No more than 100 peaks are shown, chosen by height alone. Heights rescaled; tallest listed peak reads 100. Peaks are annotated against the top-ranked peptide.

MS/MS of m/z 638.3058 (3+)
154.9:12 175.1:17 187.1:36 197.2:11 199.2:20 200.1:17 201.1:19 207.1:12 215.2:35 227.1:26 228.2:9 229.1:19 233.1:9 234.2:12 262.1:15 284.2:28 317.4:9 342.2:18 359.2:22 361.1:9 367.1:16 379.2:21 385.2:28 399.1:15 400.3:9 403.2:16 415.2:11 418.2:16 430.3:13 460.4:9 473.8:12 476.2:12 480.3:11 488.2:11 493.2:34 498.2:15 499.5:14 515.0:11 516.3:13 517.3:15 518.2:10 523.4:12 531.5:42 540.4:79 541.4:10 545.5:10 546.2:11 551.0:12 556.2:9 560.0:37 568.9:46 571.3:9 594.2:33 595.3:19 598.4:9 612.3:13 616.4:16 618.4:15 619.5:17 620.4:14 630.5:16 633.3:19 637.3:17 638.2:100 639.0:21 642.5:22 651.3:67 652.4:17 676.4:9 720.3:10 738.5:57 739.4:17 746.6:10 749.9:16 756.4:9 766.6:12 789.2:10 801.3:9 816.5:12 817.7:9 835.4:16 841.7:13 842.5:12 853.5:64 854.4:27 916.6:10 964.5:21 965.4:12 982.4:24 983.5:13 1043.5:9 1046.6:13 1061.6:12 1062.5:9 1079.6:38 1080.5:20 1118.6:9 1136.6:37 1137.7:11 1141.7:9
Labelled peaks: 175.1 is y1+, 187.1 is a2+, 197.2 is b2-H2O+, 215.2 is b2+, 284.2 is b3-H2O+, 379.2 is y3+, 385.2 is b4-H2O+, 403.2 is b4+, 493.2 is y4+, 516.3 is b5+, 540.4 is y10++, 568.9 is y11++, 594.2 is y5+, 630.5 is b6+, 642.5 is y12++, 651.3 is y6+, 652.4 is y6+ iso1, 738.5 is y7+, 739.4 is y7+ iso1, 816.5 is b8-H2O+, 835.4 is y8-H2O+, 853.5 is y8+, 854.4 is y8+ iso1, 982.4 is y9+, 983.5 is y9+ iso1, 1079.6 is y10+, 1080.5 is y10+ iso1, 1136.6 is y11+, 1137.7 is y11+ iso1
Leading candidate: LTSTINFGPEDSGTNGFR
Confidence: very high, 99%
PTMs: none
Explained intensity: 45%
Cleavages seen: 14 of 17
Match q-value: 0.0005
From protein: Probable pectate lyase C (Ccel_1656, B8I2L4)
Position in protein: 92-109
Protein's organism: Ruminiclostridium cellulolyticum
Measured neutral mass: 1911.896 Da
Order taken from the database: L1-T2, S3-T4, G16-F17

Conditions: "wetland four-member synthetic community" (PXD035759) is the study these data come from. Conditions of this sample: organism: Ruminiclostridium cellulolyticum + Desulfovibrio vulgaris + Methanospirillum hungatei + Methanosaeta concilii; strain: H10 + Hildenborough + JF-1 + GP6; material: cells (quad-culture cell pellet); medium: modified VM medium with 10 g/L cellulose. Peptides were produced with trypsin as the protease. The fragmentation method was HCD, and the measurements were made on LTQ Orbitrap Elite. MS2 resolution: low (0.5 m/z tolerance).